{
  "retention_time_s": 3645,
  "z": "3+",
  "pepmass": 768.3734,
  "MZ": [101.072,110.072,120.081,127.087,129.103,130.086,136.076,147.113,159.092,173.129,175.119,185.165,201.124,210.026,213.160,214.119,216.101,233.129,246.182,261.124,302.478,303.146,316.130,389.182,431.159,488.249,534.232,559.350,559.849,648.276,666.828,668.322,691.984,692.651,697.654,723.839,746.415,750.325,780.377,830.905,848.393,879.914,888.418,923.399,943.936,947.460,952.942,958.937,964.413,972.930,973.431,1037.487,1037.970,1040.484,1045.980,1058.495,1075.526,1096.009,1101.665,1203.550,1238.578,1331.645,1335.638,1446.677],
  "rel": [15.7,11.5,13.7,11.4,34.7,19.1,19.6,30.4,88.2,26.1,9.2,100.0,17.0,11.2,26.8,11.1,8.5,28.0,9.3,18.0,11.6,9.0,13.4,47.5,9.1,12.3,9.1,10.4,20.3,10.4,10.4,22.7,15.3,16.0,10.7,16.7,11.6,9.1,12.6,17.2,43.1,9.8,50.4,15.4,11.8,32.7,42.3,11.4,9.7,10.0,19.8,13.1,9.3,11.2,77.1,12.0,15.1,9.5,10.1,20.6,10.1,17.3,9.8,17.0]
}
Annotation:
y1 +K: 147.113
y2 +V: 246.182
y8: 1040.484
y9 +Y: 1203.550
y10 +K: 1331.645
y11 +D: 1446.677
y11++: 723.839
y12++ +L: 780.377
y13++ +T: 830.905
y14++ +D: 888.418
y15++ +E: 952.942
y16++ +W: 1045.980
y16+++: 697.654
b2 +LV: 213.160
y1-H2O: 129.103
y1-NH3: 130.086
y15-H2O++: 943.936
a2: 185.165
internal WE: 316.130
internal WED: 431.159
imm. Y: 136.076
imm. W: 159.092
Proposed peptide: LVWEDTLDKYC[Carbamidomethyl]DREYAVK
Certainty: 0.99
Modified residues: carbamidomethylation on C11
Molecular formula: C103H155N25O33S
Intensity explained: 51%
Backbone bonds with an ion: 11 of 17
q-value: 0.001
Protein: Isoform 2 of Extracellular matrix protein 1 (ECM1, Q16610-2)
Species: Homo sapiens
Observed mass: 2302.098 Da
Residues whose order the peaks leave open: L1-V2, C11-A16

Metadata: The analysed material came from Homo sapiens. The sample: material: skin epidermis. Cleavage enzyme: trypsin. The instrument in this experiment was Q Exactive; ions were fragmented by HCD.